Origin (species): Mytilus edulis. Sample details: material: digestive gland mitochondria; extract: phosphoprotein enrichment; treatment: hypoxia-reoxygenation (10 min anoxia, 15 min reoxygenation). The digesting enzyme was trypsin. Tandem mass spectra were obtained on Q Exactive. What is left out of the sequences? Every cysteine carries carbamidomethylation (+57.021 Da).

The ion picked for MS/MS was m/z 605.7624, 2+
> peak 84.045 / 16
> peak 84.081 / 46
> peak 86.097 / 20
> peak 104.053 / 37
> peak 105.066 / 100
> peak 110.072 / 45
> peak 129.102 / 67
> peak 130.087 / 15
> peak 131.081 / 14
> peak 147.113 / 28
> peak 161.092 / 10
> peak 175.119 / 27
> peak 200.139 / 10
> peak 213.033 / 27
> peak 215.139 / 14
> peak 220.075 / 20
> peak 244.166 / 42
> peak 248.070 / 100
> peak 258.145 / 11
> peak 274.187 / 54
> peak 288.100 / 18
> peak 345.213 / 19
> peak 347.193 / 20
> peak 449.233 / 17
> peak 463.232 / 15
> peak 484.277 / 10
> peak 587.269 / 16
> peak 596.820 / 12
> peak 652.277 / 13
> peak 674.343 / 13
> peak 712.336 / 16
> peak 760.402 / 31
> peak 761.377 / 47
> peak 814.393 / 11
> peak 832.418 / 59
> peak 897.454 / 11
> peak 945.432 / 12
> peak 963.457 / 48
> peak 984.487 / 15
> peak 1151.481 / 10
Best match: SCMASSNQTPK (prob. 99%)
Formula: C46H79N15O19S2 | Intensity explained: 50% | Protein match: DED domain-containing protein (MEDL_44662, A0A8S3TK12) | Organism: Mytilus edulis | Order taken from the database: S1-C2, S6-Q8
Peak labels:
> peak 84.045 / 16 "Q-NH3 immonium"
> peak 84.081 / 46 "K-NH3 immonium"
> peak 86.097 / 20 "?"
> peak 104.053 / 37 "M immonium"
> peak 105.066 / 100 "?"
> peak 110.072 / 45 "?"
> peak 129.102 / 67 "y1-H2O"
> peak 130.087 / 15 "y1-NH3"
> peak 131.081 / 14 "?"
> peak 147.113 / 28 "y1"
> peak 161.092 / 10 "?"
> peak 175.119 / 27 "?"
> peak 200.139 / 10 "?"
> peak 213.033 / 27 "?"
> peak 215.139 / 14 "?"
> peak 220.075 / 20 "a2"
> peak 244.166 / 42 "y2"
> peak 248.070 / 100 "b2"
> peak 258.145 / 11 "?"
> peak 274.187 / 54 "?"
> peak 288.100 / 18 "?"
> peak 345.213 / 19 "y3"
> peak 347.193 / 20 "?"
> peak 449.233 / 17 "?"
> peak 463.232 / 15 "?"
> peak 484.277 / 10 "?"
> peak 587.269 / 16 "?"
> peak 596.820 / 12 "?"
> peak 652.277 / 13 "?"
> peak 674.343 / 13 "y6"
> peak 712.336 / 16 "?"
> peak 760.402 / 31 "?"
> peak 761.377 / 47 "y7"
> peak 814.393 / 11 "?"
> peak 832.418 / 59 "y8"
> peak 897.454 / 11 "?"
> peak 945.432 / 12 "?"
> peak 963.457 / 48 "y9"
> peak 984.487 / 15 "?"
> peak 1151.481 / 10 "?"